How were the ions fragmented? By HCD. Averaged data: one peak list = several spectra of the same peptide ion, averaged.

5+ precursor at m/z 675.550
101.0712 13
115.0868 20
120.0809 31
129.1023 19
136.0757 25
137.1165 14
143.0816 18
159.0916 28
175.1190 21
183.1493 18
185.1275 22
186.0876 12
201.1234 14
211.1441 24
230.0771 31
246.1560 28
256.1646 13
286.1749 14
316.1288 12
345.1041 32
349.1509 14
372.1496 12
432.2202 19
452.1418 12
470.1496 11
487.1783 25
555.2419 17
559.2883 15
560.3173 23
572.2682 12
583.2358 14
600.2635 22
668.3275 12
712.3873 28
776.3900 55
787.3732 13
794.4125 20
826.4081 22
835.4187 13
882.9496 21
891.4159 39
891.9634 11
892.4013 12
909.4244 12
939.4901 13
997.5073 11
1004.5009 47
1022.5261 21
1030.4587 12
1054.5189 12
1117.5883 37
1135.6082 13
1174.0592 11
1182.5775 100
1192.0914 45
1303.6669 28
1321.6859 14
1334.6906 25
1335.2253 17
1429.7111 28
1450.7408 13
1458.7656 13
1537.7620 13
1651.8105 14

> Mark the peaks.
[(175.12, "y(1)+"), (246.16, "y(2)+"), (432.22, "y(4)+"), (560.32, "y(5)+"), (776.39, "y(7)+"), (891.42, "y(8)+"), (1004.50, "y(9)+"), (1117.59, "y(10)+"), (1303.67, "y(11)+"), (1450.74, "y(12)+"), (1537.76, "y(13)+"), (1651.81, "y(14)+"), (826.41, "y(14)++"), (882.95, "y(15)++"), (939.49, "y(16)++"), (1054.52, "y(18)++"), (1182.58, "y(21)++"), (1174.06, "y(21)-NH3++"), (115.09, "int. AA-CO"), (143.08, "int. AA"), (186.09, "int. AN"), (230.08, "int. ND"), (345.10, "int. NDD"), (349.15, "int. NSF"), (372.15, "int. AAND"), (101.07, "Imm-Q"), (120.08, "Imm-F"), (159.09, "Imm-W")]

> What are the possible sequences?
1) M(+15.99)ITGIQITK(+8.01)AANDDLLNSFWLLDSEKGEAR, secure

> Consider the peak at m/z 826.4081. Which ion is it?
m/z: 826.4081 | Ion: y(14)++ | Description: the last 14 residues (NSFWLLDSEKGEAR), charge 2+

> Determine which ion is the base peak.
The peak at m/z 1182.5775 is y(21)++: the last 21 residues (AANDDLLNSFWLLDSEKGEAR), charge 2+.

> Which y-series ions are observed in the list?
y1, y2, y4, y5, y7, y8, y9, y10, y11, y12, y13, y14, y15, y16, y18 and y21.

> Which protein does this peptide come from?
Autonomous glycyl radical cofactor (grcA, P68066), residues 1 to 30.